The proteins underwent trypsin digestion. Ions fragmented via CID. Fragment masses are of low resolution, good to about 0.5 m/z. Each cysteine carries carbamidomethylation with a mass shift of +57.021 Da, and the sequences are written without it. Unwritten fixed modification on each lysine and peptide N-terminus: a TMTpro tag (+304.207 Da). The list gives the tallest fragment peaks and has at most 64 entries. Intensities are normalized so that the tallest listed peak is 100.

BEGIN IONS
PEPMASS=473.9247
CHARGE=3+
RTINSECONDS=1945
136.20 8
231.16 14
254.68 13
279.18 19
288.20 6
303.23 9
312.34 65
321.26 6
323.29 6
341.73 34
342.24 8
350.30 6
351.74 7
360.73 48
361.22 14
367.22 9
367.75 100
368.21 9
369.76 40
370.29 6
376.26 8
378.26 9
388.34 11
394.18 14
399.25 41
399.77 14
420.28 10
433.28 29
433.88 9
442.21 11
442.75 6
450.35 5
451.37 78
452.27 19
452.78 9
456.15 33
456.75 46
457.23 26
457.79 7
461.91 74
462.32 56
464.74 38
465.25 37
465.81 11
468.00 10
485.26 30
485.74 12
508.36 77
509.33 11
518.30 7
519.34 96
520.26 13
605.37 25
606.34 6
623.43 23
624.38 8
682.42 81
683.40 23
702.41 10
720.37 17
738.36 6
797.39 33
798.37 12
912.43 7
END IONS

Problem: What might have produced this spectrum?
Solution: DVYDDGK
Estimated probability: 0.99

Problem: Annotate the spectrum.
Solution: 136.20 (immonium Y), 254.68 (y2++), 312.34 (y3++), 369.76 (y4++), 399.25 (b4++), 420.28 (b1), 433.28 (y1-H2O), 451.37 (y1), 452.27 (y1 iso1), 456.75 (b5++), 468.00 (precursor-H2O+++), 485.26 (b6++), 508.36 (y2), 509.33 (y2 iso1), 519.34 (b2), 520.26 (b2 iso1), 605.37 (y3-H2O), 623.43 (y3), 624.38 (y3 iso1), 682.42 (b3), 683.40 (b3 iso1), 720.37 (y4-H2O), 738.36 (y4), 797.39 (b4), 798.37 (b4 iso1), 912.43 (b5)

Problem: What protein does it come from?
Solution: Ribosomal protein S6 kinase alpha-1 (RPS6KA1, Q15418), residues 477 to 483 (other genes whose proteins hold it: 2).

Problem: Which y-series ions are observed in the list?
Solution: y1, y2, y3 and y4.

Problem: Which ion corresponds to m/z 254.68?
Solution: m/z 254.68, ion y2++, the last 2 residues (GK), charge 2+.